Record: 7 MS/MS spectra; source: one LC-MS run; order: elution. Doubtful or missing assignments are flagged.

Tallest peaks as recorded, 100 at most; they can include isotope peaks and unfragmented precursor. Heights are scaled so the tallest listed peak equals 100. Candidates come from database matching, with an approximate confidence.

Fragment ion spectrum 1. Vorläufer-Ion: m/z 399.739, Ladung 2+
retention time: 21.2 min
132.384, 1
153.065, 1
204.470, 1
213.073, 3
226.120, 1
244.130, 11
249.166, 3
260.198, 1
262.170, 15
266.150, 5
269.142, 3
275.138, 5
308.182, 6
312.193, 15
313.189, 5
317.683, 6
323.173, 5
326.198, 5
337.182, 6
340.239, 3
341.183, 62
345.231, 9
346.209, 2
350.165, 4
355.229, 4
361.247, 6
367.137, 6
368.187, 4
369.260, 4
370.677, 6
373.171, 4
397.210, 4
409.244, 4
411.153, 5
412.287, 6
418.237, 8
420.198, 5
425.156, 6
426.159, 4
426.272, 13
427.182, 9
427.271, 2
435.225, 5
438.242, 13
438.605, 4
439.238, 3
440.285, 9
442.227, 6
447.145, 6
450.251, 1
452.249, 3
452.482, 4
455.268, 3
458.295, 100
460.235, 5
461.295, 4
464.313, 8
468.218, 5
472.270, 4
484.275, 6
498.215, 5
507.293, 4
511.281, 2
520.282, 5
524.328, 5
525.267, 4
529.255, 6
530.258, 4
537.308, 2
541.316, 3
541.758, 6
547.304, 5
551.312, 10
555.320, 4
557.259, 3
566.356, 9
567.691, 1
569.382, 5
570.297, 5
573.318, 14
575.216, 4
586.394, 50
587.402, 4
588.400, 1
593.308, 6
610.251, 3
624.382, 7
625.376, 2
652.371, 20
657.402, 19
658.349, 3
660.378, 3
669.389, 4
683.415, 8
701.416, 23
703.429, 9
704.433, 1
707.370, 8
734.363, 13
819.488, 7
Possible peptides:
* PDKPITK, very strong
Bonds covered: 6 of 6; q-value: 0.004
Fragment assignments: 244.130 -> internal DK, 312.193 -> internal PIT, 313.189 -> a3, 317.683 -> b6-H2O++, 323.173 -> b3-H2O, 341.183 -> b3, 361.247 -> y3, 438.242 -> b4, 440.285 -> y4-H2O, 458.295 -> y4, 551.312 -> b5, 586.394 -> y5, 587.402 -> y5 isotope, 588.400 -> y5 2nd isotope, 652.371 -> b6, 683.415 -> y6-H2O, 701.416 -> y6

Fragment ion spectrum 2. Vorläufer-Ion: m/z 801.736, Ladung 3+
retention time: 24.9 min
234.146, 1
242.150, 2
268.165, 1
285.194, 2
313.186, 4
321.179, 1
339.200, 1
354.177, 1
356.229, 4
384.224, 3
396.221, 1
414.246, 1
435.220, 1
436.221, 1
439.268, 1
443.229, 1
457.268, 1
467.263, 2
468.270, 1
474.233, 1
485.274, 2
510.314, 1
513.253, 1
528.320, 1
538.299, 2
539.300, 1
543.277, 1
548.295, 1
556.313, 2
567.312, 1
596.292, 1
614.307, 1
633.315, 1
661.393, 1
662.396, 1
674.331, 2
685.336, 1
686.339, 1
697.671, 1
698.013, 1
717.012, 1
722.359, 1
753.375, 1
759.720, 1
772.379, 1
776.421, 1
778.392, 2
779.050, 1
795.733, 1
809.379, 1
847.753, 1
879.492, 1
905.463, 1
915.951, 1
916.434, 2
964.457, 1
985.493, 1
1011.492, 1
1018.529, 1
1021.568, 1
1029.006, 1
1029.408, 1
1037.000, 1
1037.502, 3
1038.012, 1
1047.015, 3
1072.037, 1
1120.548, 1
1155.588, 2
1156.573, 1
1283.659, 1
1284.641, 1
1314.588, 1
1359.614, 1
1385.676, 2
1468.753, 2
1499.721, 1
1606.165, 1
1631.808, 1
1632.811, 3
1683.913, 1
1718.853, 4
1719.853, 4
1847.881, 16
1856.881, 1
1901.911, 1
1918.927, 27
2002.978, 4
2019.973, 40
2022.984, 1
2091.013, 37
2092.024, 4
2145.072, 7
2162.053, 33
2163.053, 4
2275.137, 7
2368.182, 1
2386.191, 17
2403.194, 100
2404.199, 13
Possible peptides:
* AGLAATAESYK[Carbamidomethyl]QHNQDLINSSK, moderate
* AGLAATAESYKQH[Carbamidomethyl]NQDLINSSK, very weak
Fragment assignments, assuming the first: 234.146 -> y2, 242.150 -> b3, 285.194 -> a4, 313.186 -> b4, 321.179 -> y3, 356.229 -> a5, 384.224 -> b5, 435.220 -> y4, 436.221 -> internal SYK[Carbamidomethyl], 467.263 -> b6-H2O, 468.270 -> b6-H2O isotope, 485.274 -> b6, 538.299 -> b7-H2O, 539.300 -> b7-H2O isotope, 548.295 -> y5, 556.313 -> b7, 614.307 -> internal YK[Carbamidomethyl]QH, 633.315 -> y11-H2O++, 661.393 -> y6, 662.396 -> y6 isotope, 772.379 -> b9, 776.421 -> y7, 795.733 -> precursor-H2O+++, 915.951 -> y15-NH3++, 1018.529 -> y9, 1037.000 -> y18-H2O++, 1037.502 -> y18-NH3++, 1038.012 -> y18-NH3++ isotope, 1120.548 -> b11, 1155.588 -> y10, 1283.659 -> y11, 1385.676 -> b13, 1468.753 -> y12, 1499.721 -> b14, 1631.808 -> y13, 1718.853 -> y14, 1719.853 -> y14 isotope, 1847.881 -> y15, 1901.911 -> y16-NH3, 1918.927 -> y16, 2002.978 -> y17-NH3, 2019.973 -> y17, 2091.013 -> y18, 2092.024 -> y18 isotope, 2162.053 -> y19, 2163.053 -> y19 isotope, 2275.137 -> y20, 2403.194 -> precursor, 2404.199 -> precursor isotope

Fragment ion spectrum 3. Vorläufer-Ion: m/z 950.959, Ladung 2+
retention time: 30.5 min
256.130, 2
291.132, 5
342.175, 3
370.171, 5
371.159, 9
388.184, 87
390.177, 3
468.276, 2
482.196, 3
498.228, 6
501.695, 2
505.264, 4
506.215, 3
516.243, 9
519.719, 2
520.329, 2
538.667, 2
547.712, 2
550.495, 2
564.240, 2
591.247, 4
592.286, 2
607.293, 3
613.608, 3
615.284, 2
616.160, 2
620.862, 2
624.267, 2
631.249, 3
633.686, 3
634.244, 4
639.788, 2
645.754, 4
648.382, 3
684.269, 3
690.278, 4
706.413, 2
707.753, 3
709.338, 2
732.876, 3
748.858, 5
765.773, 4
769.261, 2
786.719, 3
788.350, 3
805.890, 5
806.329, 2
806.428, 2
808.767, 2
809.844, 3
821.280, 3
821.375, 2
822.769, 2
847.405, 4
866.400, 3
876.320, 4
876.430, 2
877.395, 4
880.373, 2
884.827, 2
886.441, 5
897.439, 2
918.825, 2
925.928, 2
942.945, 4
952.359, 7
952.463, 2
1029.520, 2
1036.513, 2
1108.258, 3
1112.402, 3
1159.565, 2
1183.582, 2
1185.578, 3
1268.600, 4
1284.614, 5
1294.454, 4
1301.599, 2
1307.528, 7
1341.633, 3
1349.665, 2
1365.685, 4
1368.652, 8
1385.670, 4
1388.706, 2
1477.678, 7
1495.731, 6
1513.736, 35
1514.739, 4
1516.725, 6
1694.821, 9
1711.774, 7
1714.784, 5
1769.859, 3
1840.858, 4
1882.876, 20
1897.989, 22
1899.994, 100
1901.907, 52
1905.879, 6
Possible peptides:
* GLIVHQGTDDFTTQPTGN, strong
Bonds covered: 8 of 17; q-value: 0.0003
Fragment assignments: 256.130 -> internal PTG, 291.132 -> y3, 370.171 -> y4-H2O, 371.159 -> y4-NH3, 388.184 -> y4, 498.228 -> y5-H2O, 516.243 -> y5, 520.329 -> b5, 592.286 -> b11++, 648.382 -> b6, 748.858 -> b14-NH3++, 805.890 -> b15++, 847.405 -> y8-H2O, 876.430 -> b17-NH3++, 1036.513 -> b10, 1183.582 -> b11, 1284.614 -> b12, 1368.652 -> b13-NH3, 1385.670 -> b13, 1495.731 -> b14-H2O, 1513.736 -> b14, 1514.739 -> b14 isotope, 1694.821 -> b16-NH3

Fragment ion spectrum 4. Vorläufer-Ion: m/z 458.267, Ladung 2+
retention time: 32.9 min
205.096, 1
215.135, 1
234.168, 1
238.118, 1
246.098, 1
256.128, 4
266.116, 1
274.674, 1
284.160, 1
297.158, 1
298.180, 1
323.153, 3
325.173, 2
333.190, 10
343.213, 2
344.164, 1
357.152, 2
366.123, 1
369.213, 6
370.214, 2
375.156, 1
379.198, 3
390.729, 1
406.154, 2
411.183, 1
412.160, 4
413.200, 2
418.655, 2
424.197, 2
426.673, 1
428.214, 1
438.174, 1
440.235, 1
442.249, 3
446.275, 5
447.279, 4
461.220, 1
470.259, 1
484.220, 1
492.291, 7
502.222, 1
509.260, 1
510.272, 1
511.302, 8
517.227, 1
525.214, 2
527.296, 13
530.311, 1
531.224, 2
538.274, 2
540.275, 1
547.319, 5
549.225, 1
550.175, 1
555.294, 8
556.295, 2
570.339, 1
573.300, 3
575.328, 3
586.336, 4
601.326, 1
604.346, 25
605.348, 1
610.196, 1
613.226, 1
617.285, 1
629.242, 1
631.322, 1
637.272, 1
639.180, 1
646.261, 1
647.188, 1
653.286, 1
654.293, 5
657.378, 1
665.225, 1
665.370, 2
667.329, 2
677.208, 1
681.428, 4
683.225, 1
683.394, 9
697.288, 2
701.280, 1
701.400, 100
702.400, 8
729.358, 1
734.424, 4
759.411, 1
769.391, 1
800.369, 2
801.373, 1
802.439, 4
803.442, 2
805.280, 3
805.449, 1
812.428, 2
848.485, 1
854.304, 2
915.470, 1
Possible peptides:
* LTPGTLWK, very strong
Bonds covered: 6 of 7; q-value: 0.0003
Fragment assignments: 215.135 -> b2, 238.118 -> internal TPG-H2O, 256.128 -> internal TPG, 333.190 -> y2, 369.213 -> b4, 370.214 -> b4 isotope, 446.275 -> y3, 470.259 -> b5, 547.319 -> y4, 555.294 -> internal PGTLW, 556.295 -> internal PGTLW isotope, 586.336 -> y5-H2O, 604.346 -> y5, 605.348 -> y5 isotope, 683.394 -> y6-H2O, 701.400 -> y6, 702.400 -> y6 isotope, 802.439 -> y7, 803.442 -> y7 isotope

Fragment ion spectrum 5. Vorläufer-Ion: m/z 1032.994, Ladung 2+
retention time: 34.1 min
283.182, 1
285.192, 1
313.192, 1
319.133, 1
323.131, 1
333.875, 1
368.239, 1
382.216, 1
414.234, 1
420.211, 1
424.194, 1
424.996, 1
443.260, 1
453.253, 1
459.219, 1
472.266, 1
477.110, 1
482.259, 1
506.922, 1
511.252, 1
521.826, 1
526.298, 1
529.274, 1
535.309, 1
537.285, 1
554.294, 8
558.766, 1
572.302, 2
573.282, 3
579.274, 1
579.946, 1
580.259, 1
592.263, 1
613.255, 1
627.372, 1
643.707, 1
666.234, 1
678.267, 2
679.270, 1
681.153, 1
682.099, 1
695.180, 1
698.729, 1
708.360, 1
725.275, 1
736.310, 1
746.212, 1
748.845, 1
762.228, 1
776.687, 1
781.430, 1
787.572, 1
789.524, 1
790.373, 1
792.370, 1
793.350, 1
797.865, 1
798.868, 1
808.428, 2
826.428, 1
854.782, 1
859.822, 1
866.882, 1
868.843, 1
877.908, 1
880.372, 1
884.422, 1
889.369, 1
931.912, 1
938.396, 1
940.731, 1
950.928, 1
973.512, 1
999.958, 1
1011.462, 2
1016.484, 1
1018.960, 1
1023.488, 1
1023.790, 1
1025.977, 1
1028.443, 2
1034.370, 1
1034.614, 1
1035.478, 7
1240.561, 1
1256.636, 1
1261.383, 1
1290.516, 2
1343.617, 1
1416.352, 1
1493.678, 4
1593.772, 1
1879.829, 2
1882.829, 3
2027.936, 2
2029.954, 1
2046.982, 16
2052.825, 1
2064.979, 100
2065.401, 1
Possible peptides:
* ALQGTTPGVNVSFNSGNMN[Deamidated]R, very weak
* ALQGTTPGVNVSFNSGN[Deamidated]MNR, very weak
* ALQGTTPGVN[Deamidated]VSFNSGNMNR, very weak
* ALQGTTPGVNVSFN[Deamidated]SGNMNR, very weak
Fragment assignments, assuming the first: 285.192 -> a3, 313.192 -> b3, 453.253 -> b5-H2O, 554.294 -> b6-H2O, 572.302 -> b6, 708.360 -> b8-H2O, 797.865 -> y15++, 808.428 -> b9-NH3, 931.912 -> y18-H2O++, 1240.561 -> y11, 1493.678 -> y14, 2064.979 -> precursor

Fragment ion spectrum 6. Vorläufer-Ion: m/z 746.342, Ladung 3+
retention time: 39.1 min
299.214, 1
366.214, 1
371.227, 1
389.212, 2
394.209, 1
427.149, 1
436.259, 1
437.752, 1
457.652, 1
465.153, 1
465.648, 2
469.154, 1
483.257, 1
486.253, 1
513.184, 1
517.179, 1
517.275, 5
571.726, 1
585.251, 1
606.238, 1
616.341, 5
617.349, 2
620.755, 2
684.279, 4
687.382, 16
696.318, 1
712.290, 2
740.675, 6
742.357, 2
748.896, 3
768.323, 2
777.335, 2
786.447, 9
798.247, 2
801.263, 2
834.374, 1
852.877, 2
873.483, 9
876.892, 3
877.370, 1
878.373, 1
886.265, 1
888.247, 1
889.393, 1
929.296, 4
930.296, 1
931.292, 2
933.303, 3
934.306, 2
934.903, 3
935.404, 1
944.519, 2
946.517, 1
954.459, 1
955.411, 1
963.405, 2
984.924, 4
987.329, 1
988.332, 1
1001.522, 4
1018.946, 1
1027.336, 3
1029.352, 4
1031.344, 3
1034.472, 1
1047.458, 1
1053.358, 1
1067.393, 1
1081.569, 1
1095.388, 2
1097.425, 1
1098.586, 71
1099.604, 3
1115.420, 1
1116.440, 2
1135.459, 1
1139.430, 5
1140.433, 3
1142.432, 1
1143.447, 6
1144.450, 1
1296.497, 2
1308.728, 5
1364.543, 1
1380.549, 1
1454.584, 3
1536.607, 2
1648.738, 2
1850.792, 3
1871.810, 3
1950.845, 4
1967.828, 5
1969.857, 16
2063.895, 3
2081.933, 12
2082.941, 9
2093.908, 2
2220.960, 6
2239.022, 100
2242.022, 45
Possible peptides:
* GVITDSDGMPLPGASVAVQGGQK with an iron(III) ion in place of three protons (+52.911 Da) (unlocalised), strong
Fragment assignments: 371.227 -> b4, 389.212 -> y4, 436.259 -> internal PLPGA, 483.257 -> internal PGASVA, 486.253 -> b5, 517.275 -> y5, 616.341 -> y6, 617.349 -> y6 isotope, 687.382 -> y7, 740.675 -> precursor-NH3+++, 748.896 -> y16++, 786.447 -> y8, 798.247 -> b8, 873.483 -> y9, 929.296 -> b9, 930.296 -> b9 isotope, 944.519 -> y10, 1001.522 -> y11, 1081.569 -> y12-NH3, 1098.586 -> y12, 1139.430 -> b11, 1140.433 -> b11 isotope, 1308.728 -> y14, 1364.543 -> b14, 1950.845 -> y20-NH3, 1967.828 -> y20, 2063.895 -> y21-NH3

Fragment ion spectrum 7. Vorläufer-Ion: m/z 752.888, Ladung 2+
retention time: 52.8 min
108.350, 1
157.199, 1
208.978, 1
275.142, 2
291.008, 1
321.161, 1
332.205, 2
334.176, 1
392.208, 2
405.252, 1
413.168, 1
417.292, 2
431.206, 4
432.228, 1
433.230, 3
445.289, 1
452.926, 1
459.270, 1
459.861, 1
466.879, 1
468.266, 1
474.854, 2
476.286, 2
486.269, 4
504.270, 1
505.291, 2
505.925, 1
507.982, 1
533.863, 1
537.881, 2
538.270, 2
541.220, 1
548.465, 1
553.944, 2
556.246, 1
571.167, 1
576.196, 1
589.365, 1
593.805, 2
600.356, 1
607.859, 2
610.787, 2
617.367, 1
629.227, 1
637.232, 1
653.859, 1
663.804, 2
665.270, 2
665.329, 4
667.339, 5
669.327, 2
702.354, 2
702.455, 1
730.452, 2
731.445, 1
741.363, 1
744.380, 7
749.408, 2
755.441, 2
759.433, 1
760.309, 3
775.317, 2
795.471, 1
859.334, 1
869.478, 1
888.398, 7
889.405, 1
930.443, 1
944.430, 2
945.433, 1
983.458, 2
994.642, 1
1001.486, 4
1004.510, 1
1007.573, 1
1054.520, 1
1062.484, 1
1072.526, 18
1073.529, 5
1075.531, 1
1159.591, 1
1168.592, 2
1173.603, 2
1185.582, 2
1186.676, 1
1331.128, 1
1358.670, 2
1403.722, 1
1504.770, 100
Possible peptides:
* TAFIALLAYADGEK, carrying a sodium ion in place of a proton (+21.982 Da) at an undetermined site, weak
Fragment assignments: 486.269 -> b5-H2O, 541.220 -> y5, 589.365 -> a6, 617.367 -> b6, 702.354 -> y13++, 702.455 -> a7, 730.452 -> b7, 744.380 -> precursor-NH3++, 775.317 -> y7, 888.398 -> y8, 889.405 -> y8 isotope, 1001.486 -> y9, 1054.520 -> y10-H2O, 1072.526 -> y10, 1073.529 -> y10 isotope, 1168.592 -> y11-NH3, 1358.670 -> b13, 1403.722 -> y13, 1504.770 -> precursor

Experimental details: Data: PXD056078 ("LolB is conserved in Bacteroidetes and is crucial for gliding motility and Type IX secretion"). Derived from Flavobacterium johnsoniae. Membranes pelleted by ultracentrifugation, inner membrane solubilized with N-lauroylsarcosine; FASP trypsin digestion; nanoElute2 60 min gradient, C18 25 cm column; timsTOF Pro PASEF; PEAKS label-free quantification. Cleaved with trypsin. Analysis was carried out on timsTOF Pro.